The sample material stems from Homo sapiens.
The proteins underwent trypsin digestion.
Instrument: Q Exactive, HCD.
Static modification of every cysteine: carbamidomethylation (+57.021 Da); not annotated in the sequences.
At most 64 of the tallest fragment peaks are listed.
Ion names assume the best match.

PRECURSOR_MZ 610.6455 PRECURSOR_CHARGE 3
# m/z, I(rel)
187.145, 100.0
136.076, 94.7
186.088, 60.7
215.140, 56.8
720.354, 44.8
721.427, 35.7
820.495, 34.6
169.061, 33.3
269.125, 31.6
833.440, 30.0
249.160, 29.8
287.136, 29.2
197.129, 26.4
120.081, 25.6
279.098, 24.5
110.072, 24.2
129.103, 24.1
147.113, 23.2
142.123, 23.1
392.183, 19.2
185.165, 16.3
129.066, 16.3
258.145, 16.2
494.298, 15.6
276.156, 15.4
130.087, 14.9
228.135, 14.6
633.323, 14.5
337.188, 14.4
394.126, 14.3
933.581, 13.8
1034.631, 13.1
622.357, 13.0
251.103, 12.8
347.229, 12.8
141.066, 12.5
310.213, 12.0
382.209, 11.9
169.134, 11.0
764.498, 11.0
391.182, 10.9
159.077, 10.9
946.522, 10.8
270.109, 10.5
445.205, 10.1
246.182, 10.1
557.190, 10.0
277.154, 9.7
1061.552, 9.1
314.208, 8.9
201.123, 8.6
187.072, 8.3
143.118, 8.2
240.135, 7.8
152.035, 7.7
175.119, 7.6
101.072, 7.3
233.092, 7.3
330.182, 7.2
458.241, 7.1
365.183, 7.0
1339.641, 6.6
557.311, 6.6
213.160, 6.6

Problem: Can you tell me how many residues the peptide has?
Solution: Residue count: 14.

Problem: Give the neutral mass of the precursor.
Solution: By the relation M = (m/z − 1.00728) × 3, M is 1828.915 Da.

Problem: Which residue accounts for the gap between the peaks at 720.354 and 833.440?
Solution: The gap amounts to 113.086; the matching residue is leucine or isoleucine (L/I) at residue mass 113.084.

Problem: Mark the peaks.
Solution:
* 147.113 = y1 +K
* 276.156 = y2 +E
* 391.182 = y3 +D
* 633.323 = y4 +K(+114.04)
* 720.354 = y5 +S
* 833.440 = y6 +L
* 946.522 = y7 +L
* 1061.552 = y8 +D
* 1339.641 = y10 +DY
* 215.140 = b2 +IT
* 129.103 = y1-H2O
* 130.087 = y1-NH3
* 258.145 = y2-H2O
* 197.129 = b2-H2O
* 310.213 = b3-H2O
* 187.145 = a2
* 314.208 = internal LLS
* 392.183 = internal LYD
* 394.126 = internal DYD
* 445.205 = internal SK(+114.04)D
* 557.190 = internal YDYD
* 136.076 = imm(Y)

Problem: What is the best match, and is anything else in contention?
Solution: ITLYDYDLLSK(+114.04)DEK
Est. probability: 99%
Probably mixed in: GQTLVVQFTVK (2+), giving b2 186.088, y2 246.182, b3 287.136, y3 347.229, y4 494.298, y5 622.357, y6 721.427, y7 820.495, y8 933.581, y9 1034.631